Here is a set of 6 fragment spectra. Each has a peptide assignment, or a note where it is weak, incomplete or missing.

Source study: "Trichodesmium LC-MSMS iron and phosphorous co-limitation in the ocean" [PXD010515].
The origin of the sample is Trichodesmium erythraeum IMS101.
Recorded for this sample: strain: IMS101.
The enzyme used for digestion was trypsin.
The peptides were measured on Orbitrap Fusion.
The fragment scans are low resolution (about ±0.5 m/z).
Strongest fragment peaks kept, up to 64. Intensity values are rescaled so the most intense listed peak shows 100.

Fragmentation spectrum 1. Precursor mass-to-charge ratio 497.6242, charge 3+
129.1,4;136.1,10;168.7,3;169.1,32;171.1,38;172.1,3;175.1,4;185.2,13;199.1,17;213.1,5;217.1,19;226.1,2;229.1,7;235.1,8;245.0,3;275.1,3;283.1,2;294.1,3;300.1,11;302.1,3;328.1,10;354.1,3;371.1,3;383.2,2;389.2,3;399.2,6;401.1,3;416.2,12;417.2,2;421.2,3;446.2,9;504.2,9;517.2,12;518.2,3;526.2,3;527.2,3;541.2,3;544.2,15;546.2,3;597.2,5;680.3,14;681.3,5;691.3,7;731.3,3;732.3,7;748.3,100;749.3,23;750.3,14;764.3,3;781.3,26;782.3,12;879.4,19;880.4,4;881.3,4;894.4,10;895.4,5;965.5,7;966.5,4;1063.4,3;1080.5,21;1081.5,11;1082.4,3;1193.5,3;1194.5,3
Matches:
1. VVVLDALTYAGNKK (prob. 99%)
Bond coverage: 11 of 13 | Protein's organism: Trichodesmium erythraeum
Fragment annotation: 275.1 y2, 389.2 y3, 446.2 y4, 517.2 y5, 680.3 y6, 781.3 y7, 894.4 y8, 965.5 y9, 1080.5 y10, 1193.5 y11, 199.1 b2, 526.2 b5, 129.1 y1-H2O, 371.1 y3-H2O, 764.3 y7-NH3, 171.1 a2, 136.1 immonium Y, 518.2 y5 M+1, 681.3 y6 M+1, 782.3 y7 M+1, 895.4 y8 M+1, 966.5 y9 M+1, 1081.5 y10 M+1, 1194.5 y11 M+1

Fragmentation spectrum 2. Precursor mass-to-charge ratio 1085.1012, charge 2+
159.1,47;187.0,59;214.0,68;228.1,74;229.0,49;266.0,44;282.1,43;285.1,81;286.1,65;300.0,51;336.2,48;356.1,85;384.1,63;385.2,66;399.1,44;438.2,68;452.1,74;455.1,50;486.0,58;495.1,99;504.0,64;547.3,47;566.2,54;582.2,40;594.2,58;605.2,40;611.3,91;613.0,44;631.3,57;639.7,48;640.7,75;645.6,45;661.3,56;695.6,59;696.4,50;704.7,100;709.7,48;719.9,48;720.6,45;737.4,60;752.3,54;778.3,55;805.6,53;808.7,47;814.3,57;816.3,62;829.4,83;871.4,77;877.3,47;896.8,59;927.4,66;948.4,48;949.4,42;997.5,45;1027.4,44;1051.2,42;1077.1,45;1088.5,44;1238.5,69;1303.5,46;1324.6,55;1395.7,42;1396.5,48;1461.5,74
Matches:
1. GLNVVQVPTSLLAM[Oxidation]VDAAIGGK (prob. 70%)
Fragment annotation: 631.3 y7, 877.3 y9, 948.4 y10, 285.1 b3, 384.1 b4, 611.3 b6

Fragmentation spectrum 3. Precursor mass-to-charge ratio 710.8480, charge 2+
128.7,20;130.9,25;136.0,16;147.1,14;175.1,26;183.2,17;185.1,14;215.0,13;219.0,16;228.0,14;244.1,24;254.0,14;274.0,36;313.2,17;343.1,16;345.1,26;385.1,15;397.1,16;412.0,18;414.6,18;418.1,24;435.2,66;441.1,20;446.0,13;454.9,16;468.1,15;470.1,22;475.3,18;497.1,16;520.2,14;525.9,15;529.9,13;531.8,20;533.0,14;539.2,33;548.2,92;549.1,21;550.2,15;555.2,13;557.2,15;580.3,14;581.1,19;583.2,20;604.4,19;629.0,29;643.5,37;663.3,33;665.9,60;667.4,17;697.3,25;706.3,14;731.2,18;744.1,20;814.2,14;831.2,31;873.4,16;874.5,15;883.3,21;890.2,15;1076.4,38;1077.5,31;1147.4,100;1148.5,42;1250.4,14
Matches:
1. IC[Carbamidomethyl]AGENIDIPYR (prob. 99%)
Bond coverage: 6 of 11 | Protein's organism: Trichodesmium erythraeum
Fragment annotation: 175.1 y1, 435.2 y3, 548.2 y4, 663.3 y5, 1076.4 y9, 539.2 y9 2+, 1147.4 y10, 274.0 b2, 345.1 b3, 873.4 b8, 136.0 immonium Y, 549.1 y4 M+1, 1077.5 y9 M+1, 1148.5 y10 M+1

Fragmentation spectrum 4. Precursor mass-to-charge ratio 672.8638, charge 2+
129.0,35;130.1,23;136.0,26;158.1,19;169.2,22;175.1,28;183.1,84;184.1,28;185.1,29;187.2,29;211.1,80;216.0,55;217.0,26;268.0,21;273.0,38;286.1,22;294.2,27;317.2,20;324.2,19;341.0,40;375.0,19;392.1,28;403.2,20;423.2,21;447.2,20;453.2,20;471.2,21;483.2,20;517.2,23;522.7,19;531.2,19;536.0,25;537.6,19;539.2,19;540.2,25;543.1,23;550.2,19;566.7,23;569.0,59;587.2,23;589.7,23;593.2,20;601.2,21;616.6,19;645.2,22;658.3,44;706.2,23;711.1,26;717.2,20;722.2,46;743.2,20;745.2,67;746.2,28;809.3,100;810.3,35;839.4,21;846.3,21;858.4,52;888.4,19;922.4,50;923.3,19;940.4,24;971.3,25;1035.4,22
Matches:
1. LVPLLSGGGQEM[Oxidation]K (prob. 99%)
Bond coverage: 5 of 12 | Protein's organism: Trichodesmium erythraeum
Fragment annotation: 294.2 y2, 722.2 y7, 809.3 y8, 922.4 y9, 1035.4 y10, 129.0 y1-H2O, 185.1 a2, 423.2 y3 or b4, 810.3 y8 M+1, 923.3 y9 M+1

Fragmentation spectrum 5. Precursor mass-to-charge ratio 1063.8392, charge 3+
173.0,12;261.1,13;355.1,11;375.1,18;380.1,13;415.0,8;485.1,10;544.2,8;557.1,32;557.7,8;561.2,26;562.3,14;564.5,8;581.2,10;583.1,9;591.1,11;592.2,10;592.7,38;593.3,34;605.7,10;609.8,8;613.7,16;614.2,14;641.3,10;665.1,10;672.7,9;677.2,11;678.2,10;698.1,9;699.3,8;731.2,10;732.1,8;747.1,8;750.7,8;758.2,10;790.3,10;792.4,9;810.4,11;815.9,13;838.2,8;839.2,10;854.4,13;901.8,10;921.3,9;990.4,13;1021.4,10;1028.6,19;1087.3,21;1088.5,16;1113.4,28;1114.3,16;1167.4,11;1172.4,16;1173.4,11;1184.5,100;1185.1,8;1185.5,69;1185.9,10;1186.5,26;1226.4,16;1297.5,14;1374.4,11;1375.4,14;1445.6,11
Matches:
1. DM[Oxidation]VQNHLMQLFSLTAMEPPNSLDADSIR (prob. 60%)
2. DMVQNHLM[Oxidation]QLFSLTAMEPPNSLDADSIR (prob. 25%)
Too few site-determining ions to place the modification firmly.
Protein's organism: Trichodesmium erythraeum
Fragment annotation (top candidate): 375.1 y3, 561.2 y5, 990.4 y9, 1087.3 y10, 1184.5 y11, 592.7 y11 2+, 758.2 y14 2+, 854.4 b7, 1113.4 b9, 557.1 b9 2+, 1226.4 b10, 613.7 b10 2+, 731.2 b12 2+, 838.2 b14 2+, 1088.5 y10 M+1, 1114.3 b9 M+1

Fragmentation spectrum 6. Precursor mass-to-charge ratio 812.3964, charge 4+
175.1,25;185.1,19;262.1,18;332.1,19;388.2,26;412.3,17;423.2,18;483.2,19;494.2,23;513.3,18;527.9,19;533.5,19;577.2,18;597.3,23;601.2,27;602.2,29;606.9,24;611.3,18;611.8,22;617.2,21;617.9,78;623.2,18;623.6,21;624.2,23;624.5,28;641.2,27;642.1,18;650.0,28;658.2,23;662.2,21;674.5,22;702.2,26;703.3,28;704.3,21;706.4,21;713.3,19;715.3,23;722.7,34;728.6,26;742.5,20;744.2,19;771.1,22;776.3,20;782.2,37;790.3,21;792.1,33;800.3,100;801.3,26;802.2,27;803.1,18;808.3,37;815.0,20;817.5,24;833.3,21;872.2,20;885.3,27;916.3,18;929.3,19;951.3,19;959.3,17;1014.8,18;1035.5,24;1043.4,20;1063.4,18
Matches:
1. VIDDNFGLTEGLMTTVHAMTATQPTVDGPSK (prob. 90%)
Bond coverage: 6 of 30 | Protein's organism: Trichodesmium erythraeum
Fragment annotation: 388.2 y4, 602.2 y6, 703.3 y7, 800.3 y8, 771.1 y15 2+, 792.1 y23 3+, 185.1 a2, 808.3 prec-H2O 4+, 801.3 y8 M+1